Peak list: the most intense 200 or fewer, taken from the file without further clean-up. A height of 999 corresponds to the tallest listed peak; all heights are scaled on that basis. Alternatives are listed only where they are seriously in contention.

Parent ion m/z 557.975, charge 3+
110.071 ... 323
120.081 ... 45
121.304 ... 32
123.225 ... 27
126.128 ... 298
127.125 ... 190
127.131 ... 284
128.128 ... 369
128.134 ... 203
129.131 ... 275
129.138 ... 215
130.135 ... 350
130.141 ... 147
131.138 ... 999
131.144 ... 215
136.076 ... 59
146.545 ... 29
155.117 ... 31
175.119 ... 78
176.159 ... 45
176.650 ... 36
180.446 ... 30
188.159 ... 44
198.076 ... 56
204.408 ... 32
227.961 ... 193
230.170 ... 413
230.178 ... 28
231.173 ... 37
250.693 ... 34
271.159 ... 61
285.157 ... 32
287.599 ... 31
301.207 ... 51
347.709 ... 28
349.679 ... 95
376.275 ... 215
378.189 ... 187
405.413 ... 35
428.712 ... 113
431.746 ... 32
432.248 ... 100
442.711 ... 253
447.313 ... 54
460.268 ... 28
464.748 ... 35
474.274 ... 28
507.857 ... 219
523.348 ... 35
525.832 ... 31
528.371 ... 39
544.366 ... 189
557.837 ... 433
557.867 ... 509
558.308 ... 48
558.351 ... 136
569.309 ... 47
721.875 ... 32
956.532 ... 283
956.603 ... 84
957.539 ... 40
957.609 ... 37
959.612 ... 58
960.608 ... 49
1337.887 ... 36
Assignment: [+229.1629]-AMHEGEMLPAK[+229.1629] (90%)
PTMs: a TMT 6/10/11-plex tag on the N-terminus and a TMT 6/10/11-plex tag on K11 | Chemical formula: C67[13C]8H124N16[15N]2O20S2 | Backbone bonds with an ion: 9 of 10 | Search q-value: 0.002 | Neutral mass: 1670.903 Da
Peak identities: y1 376.275; y2 447.313; y3 544.366; b1 301.207; b2 432.248; b3 569.309; b3^2 285.157; b4^2 349.679; b5^2 378.189; b6^2 442.711; imm H 110.071; tag ion 230.170; reporter ion 126.128; reporter ion 127.125; reporter ion 127.131; reporter ion 128.128; reporter ion 128.134; reporter ion 129.131; reporter ion 129.138; reporter ion 130.135; reporter ion 130.141; reporter ion 131.138; reporter ion 131.144; tag ion iso1 231.173

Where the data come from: The sample under study is from Drosophila melanogaster. Protease: trypsin. The fragmentation method was HCD, and the measurements were made on Orbitrap Fusion.